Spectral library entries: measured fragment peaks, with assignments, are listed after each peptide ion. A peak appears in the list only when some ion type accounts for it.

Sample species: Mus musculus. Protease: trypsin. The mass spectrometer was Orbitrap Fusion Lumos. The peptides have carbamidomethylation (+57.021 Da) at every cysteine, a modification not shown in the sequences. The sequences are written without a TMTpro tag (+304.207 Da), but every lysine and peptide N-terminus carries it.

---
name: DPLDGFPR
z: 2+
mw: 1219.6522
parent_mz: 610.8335
peak_mz: [120.08, 158.09, 175.12, 255.14, 272.17, 305.21, 326.17, 383.19, 420.24, 476.26, 530.26, 745.40, 784.40, 801.42]
intensity: [214, 65, 262, 290, 113, 311, 79, 56, 304, 778, 45, 80, 62, 999]
assignment: ["F immonium", "y1-NH3", "y1", "y2-NH3", "y2", "cleaved tag", "int(PLD)", "int(PLDG)", "b1", "y4", "int(PLDGF)", "b4", "y7-NH3", "y7"]
Chance of being right: 90%

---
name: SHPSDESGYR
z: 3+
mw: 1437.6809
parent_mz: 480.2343
peak_mz: [110.07, 112.09, 136.08, 157.10, 158.09, 175.12, 185.09, 235.12, 282.11, 300.12, 305.21, 321.15, 364.25, 378.18, 392.25, 395.20, 465.21, 482.23, 501.31, 511.29, 529.30, 593.27, 611.28, 726.30, 795.32, 813.34, 892.38, 910.39]
intensity: [660, 51, 280, 124, 117, 381, 80, 55, 46, 82, 277, 74, 154, 59, 745, 57, 76, 333, 636, 121, 461, 92, 489, 390, 96, 999, 67, 620]
assignment: ["H immonium", "R-NH3 immonium", "Y immonium", "int(PS-CO)", "y1-NH3", "y1", "int(PS)", "int(HP)", "int(PSD-H2O)", "int(PSD)", "cleaved tag", "y2-NH3", "a1", "y3-NH3", "b1", "y3", "y4-NH3", "y4", "a2", "b2-H2O", "b2", "y5-H2O", "y5", "y6", "y7-H2O", "y7", "y8-H2O", "y8"]
Chance of being right: 99%

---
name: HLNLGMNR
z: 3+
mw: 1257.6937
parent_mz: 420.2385
peak_mz: [110.07, 112.09, 158.09, 161.07, 175.12, 189.07, 200.14, 221.64, 228.13, 246.09, 272.13, 285.15, 289.16, 305.21, 403.18, 414.28, 442.27, 460.20, 477.22, 527.36, 555.36, 573.28, 590.31, 641.41, 669.40, 687.32, 704.35, 800.41, 817.43]
intensity: [301, 29, 69, 48, 198, 37, 56, 263, 106, 23, 204, 50, 56, 359, 42, 490, 999, 77, 419, 39, 104, 42, 256, 49, 149, 146, 285, 41, 109]
assignment: ["H immonium", "R-NH3 immonium", "y1-NH3", "int(GM-CO)", "y1", "int(GM)", "int(LN-CO)", "b1++", "int(LN)", "int(MN)", "y2-NH3", "int(NLG)", "y2", "cleaved tag", "y3-NH3", "a1", "b1", "y4-NH3", "y4", "a2", "b2", "y5-NH3", "y5", "a3", "b3", "y6-NH3", "y6", "y7-NH3", "y7"]
Chance of being right: 99%

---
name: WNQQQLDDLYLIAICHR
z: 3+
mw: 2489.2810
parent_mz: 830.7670
peak_mz: [110.07, 136.08, 175.12, 229.12, 249.16, 257.12, 277.15, 295.15, 298.10, 305.21, 312.18, 344.14, 455.18, 463.30, 472.21, 491.29, 577.34, 585.29, 605.34, 639.30, 656.33, 705.40, 716.37, 733.39, 769.41, 833.46, 844.42, 861.45, 882.49, 972.48, 989.51, 1045.56, 1102.59, 1158.64, 1315.62, 1332.64, 1388.69]
intensity: [173, 355, 369, 83, 110, 99, 106, 128, 142, 378, 95, 162, 151, 160, 269, 593, 95, 300, 730, 130, 734, 120, 146, 999, 654, 90, 303, 831, 644, 181, 612, 574, 85, 156, 86, 341, 310]
assignment: ["H immonium", "Y immonium", "y1", "int(LD)", "int(LY-CO)", "int(QQ)", "int(LY)", "y2-NH3", "int(CH)", "cleaved tag", "y2", "int(LDD)", "y3-NH3", "a1", "y3", "b1", "a2", "y4", "b2", "y5-NH3", "y5", "a3", "b3-NH3", "b3", "y6", "a4", "b4-NH3", "b4", "y7", "b5-NH3", "b5", "y8", "b6", "y9", "b8-NH3", "b8", "y11"]
Chance of being right: 99%